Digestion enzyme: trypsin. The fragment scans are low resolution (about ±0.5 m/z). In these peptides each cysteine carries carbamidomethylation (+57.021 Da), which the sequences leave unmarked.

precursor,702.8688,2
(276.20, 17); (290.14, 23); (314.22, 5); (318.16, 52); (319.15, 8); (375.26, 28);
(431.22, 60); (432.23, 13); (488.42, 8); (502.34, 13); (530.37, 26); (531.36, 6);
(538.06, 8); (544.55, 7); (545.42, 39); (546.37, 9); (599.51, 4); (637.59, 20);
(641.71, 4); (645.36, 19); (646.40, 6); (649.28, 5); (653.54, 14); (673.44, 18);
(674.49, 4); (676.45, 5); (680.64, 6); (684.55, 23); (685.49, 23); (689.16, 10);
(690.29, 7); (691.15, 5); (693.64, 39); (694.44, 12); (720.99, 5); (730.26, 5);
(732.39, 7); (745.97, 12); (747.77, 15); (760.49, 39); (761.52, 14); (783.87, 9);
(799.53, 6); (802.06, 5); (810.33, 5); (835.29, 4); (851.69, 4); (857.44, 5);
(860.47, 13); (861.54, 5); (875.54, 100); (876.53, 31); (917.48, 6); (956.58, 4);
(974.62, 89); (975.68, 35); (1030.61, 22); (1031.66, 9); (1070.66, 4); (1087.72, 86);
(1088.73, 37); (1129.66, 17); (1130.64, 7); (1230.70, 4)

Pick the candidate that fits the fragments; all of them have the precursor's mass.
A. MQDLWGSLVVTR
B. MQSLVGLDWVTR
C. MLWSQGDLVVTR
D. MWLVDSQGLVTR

MWLVDSQGLVTR, labeled D. Number of matched b and y ions: 9 for A, 7 for B, 9 for C and 21 for D.

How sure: 0.99
Peak identities: 276.20: y2+, 290.14: a2+, 318.16: b2+, 375.26: y3+, 431.22: b3+, 432.23: b3+ M+1, 488.42: y4+, 502.34: a4+, 530.37: b4+, 531.36: b4+ M+1, 544.55: y10++, 545.42: y5+, 546.37: y5+ M+1, 637.59: y11++, 645.36: b5+, 646.40: b5+ M+1, 673.44: y6+, 674.49: y6+ M+1, 693.64: precursor-H2O++, 732.39: b6+, 760.49: y7+, 761.52: y7+ M+1, 857.44: y8-H2O+, 860.47: b7+, 861.54: b7+ M+1, 875.54: y8+, 876.53: y8+ M+1, 917.48: b8+, 956.58: y9-H2O+, 974.62: y9+, 975.68: y9+ M+1, 1030.61: b9+, 1031.66: b9+ M+1, 1070.66: y10-NH3+, 1087.72: y10+, 1088.73: y10+ M+1, 1129.66: b10+, 1130.64: b10+ M+1, 1230.70: b11+